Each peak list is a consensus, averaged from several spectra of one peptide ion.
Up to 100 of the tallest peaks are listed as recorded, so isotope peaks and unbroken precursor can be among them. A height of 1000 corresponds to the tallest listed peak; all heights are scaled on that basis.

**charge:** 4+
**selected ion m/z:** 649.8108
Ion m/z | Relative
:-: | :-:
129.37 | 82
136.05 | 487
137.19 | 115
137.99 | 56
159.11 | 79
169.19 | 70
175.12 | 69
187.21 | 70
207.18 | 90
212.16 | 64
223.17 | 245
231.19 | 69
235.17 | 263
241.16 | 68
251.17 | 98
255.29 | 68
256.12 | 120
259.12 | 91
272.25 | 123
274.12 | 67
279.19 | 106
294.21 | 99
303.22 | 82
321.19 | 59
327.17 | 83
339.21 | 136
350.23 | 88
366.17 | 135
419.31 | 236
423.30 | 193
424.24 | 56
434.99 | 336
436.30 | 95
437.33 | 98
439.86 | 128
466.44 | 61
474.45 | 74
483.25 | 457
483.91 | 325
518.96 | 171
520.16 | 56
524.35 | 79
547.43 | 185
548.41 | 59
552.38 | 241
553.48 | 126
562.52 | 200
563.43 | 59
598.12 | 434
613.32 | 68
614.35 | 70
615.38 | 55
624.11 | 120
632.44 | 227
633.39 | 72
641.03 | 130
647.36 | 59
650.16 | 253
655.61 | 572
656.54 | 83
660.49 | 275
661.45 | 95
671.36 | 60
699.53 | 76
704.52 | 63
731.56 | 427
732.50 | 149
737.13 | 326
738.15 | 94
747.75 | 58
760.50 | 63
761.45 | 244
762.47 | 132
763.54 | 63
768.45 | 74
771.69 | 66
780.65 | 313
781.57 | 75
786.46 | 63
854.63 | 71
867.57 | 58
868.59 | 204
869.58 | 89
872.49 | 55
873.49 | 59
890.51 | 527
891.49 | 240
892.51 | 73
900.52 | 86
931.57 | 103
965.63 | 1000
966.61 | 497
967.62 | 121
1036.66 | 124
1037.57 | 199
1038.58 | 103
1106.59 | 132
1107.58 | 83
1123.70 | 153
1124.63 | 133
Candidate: NSHPPVEEFSYDASAPHALQFPR
Probability: 0.99
Elemental formula: C117H166N32O36
Monoisotopic mass: 2595.2142 Da
Bonds covered: 19 of 22
Fragment ions: 965.63 y8+, 655.61 y12++, 890.51 b8+, 966.61 y8+ iso1, 136.05 imm. Y, 598.12 y11++, 731.56 y6+, 434.99 y7++, 737.13 y13++, 780.65 y14++, 660.49 y5+, 761.45 b7+, 891.49 b8+ iso1, 419.31 y3+, 632.44 b6+, 868.59 y7+, 562.52 y10++, 1037.57 b9+, 547.43 y4+, 518.96 y9++, 1123.70 y10+, 732.50 y6+ iso1, 339.21 b3+, 762.47 b7+ iso1, 1106.59 b10-H2O+ or y10-NH3+, 1036.66 y9+, 272.25 y2+, 1038.58 b9+ iso1, 436.30 b4+, 661.45 y5+ iso1, 869.58 y7+ iso1, 633.39 b6+ iso1, 614.35 b6-H2O+, 175.12 y1+, 255.29 y2-NH3+, 873.49 b8-NH3+, 548.41 y4+ iso1, 321.19 b3-H2O+, 872.49 b8-H2O+

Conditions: This one is from Zea mays. Note that fragmentation was by HCD. Fragments were measured at unit resolution, so match them within 0.5 m/z.